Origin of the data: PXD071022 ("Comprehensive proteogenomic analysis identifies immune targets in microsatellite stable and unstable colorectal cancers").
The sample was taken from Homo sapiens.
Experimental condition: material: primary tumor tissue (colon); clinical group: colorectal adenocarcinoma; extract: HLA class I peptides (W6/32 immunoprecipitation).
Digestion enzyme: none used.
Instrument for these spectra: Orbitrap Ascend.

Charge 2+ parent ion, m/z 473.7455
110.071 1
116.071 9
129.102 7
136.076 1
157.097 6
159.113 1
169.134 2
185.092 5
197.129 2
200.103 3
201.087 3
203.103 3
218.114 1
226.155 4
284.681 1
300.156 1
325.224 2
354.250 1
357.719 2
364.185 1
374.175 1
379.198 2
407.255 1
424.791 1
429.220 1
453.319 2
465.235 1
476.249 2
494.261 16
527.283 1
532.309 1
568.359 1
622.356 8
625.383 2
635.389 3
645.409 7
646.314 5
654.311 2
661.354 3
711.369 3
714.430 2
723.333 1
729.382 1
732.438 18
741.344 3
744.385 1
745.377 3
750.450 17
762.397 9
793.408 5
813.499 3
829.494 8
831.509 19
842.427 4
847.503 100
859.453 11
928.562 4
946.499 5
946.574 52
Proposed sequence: SPTEKSVQA
Match confidence: very likely, 90%
Modified residues: none; Molecular formula: C39H67N11O16; Mass error: -0.3 ppm; Matched intensity: 15%; Taxon: Homo sapiens; Observed mass: 945.476 Da
Fragment annotation: 859.453 -> y8 | 762.397 -> y7 | 157.097 -> a2 | 185.092 -> b2 | 842.427 -> y8-NH3 | 201.087 -> y2-NH3 | 200.103 -> y2-H2O | 745.377 -> y7-NH3 | 661.354 -> y6 | 711.369 -> b7-H2O | 532.309 -> y5 | 744.385 -> y7-H2O | 429.220 -> b8++ | 729.382 -> b7 | 300.156 -> y3-NH3 | 218.114 -> y2 | 465.235 -> parent-NH3++
Further peaks fit a co-eluting peptide: VPKKPPPSP/2 at m/z 473.79, with 116.071 -> y1 | 197.129 -> b2 | 203.103 -> y2 | 325.224 -> b3 | 453.319 -> b4 | 494.261 -> y5 | 622.356 -> y6 | 750.450 -> y7 | 831.509 -> b8 | 847.503 -> y8